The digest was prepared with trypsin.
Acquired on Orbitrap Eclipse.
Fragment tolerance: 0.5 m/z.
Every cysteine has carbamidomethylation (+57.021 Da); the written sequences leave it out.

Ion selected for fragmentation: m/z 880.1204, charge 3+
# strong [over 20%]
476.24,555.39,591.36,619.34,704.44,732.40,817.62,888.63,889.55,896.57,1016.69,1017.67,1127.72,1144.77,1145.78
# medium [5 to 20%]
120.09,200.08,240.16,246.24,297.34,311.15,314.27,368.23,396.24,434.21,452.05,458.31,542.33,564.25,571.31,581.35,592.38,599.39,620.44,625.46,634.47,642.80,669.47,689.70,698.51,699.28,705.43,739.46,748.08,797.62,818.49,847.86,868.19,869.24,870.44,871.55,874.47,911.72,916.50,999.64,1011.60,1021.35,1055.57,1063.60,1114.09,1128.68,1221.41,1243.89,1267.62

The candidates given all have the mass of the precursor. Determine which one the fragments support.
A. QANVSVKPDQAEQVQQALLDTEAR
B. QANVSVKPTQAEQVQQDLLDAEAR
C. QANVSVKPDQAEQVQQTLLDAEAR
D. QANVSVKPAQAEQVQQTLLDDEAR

Candidate A, QANVSVKPDQAEQVQQALLDTEAR. Matched b and y fragment ions: 17 for A, 6 for B, 12 for C and 5 for D.

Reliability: confident, 99%
Ions assigned: 888.63 y8, 817.62 y7, 1144.77 y10, 704.44 y6, 1016.69 y9, 1127.72 y10-NH3, 1145.78 y10+i, 889.55 y8+i, 1017.67 y9+i, 591.36 y5, 476.24 y4, 698.51 b13^2, 705.43 y6+i, 818.49 y7+i, 689.70 b13-H2O^2, 748.08 b14^2, 874.47 p-H2O^3, 634.47 b12^2, 1243.89 y11, 625.46 b12-H2O^2, 246.24 y2, 599.39 b6, 1128.68 y10-NH3+i, 999.64 y9-NH3, 911.72 b17^2, 314.27 b3